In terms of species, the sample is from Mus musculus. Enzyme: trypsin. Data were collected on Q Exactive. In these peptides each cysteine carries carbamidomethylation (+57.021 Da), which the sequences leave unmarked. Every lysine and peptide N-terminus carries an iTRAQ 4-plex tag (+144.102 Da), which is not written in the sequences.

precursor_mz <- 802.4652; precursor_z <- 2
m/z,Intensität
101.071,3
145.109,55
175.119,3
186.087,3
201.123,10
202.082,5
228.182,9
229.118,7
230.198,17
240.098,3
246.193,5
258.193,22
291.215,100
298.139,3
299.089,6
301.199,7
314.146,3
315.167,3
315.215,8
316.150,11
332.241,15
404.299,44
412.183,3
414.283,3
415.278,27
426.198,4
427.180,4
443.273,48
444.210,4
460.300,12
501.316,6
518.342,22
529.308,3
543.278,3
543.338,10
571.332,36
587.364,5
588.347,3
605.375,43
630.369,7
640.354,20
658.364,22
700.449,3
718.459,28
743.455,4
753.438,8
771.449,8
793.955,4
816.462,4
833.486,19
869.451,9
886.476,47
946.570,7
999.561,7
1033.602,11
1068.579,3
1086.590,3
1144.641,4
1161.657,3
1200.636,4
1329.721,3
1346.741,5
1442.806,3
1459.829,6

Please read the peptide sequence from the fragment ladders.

The precursor at m/z 802.4652 with charge 2+ has a neutral mass of 1602.916 Da.

y series read C-terminus first; origin at water plus a proton (19.018):
y1 291.215: +272.197 = K(+144.10)
y2 404.299: +113.084 = L/I
y3 518.342: +114.043 = N
y4 605.375: +87.033 = S
y5 718.459: +113.084 = L/I
y6 833.486: +115.027 = D
y7 946.570: +113.084 = L/I
y8 1033.602: +87.032 = S
y9 1161.657: +128.055 = Q
y11 1346.741: +185.084 = a gap that could be A + N, or G + Q
Delta mass, final y ion to intact peptide (MH+): 257.18 = L/I with the terminal +144.10

We read the b series from the N-terminus, starting from a proton (1.007):
b1 258.193: +257.186 = L/I with the terminal +144.10
b2 315.215: +57.022 = G
b3 443.273: +128.058 = Q
b4 571.332: +128.059 = Q
b5 658.364: +87.032 = S
b6 771.449: +113.085 = L/I
b7 886.476: +115.027 = D
b8 999.561: +113.085 = L/I
b9 1086.590: +87.029 = S
b10 1200.636: +114.046 = N
Gap between the last b ion and the whole peptide (MH+, less water): 385.28 = a gap that could be K(+144.10) + L/I

Calculated mass 1602.918 Da; matched peptide LGQQSIDISNIK. The masses do not tell L from I, so that choice is not read from the ladders.

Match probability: 0.99
What each peak is: imm(Q) at 101.071, whole tag at 145.109, int. GQ at 186.087, int. SI at 201.123, int. SN at 202.082, int. ID at 229.118, a1 at 230.198, b1 at 258.193, y1 at 291.215, int. SID-H2O at 298.139, int. GQQ at 314.146, int. ISN at 315.167, b2 at 315.215, int. SID at 316.150, y2 at 404.299, a3 at 415.278, b3 at 443.273, int. QSID at 444.210, y3-NH3 at 501.316, y3 at 518.342, a4 at 543.338, b4 at 571.332, y4-H2O at 587.364, y4-NH3 at 588.347, y4 at 605.375, a5 at 630.369, b5-H2O at 640.354, b5 at 658.364, y5-H2O at 700.449, y5 at 718.459, a6 at 743.455, b6-H2O at 753.438, b6 at 771.449, precursor-NH3²⁺ at 793.955, y6-NH3 at 816.462, y6 at 833.486, b7-NH3 at 869.451, b7 at 886.476, y7 at 946.570, b8 at 999.561, y8 at 1033.602, b9-H2O at 1068.579, b9 at 1086.590, y9-NH3 at 1144.641, y9 at 1161.657, b10 at 1200.636, y11-NH3 at 1329.721, y11 at 1346.741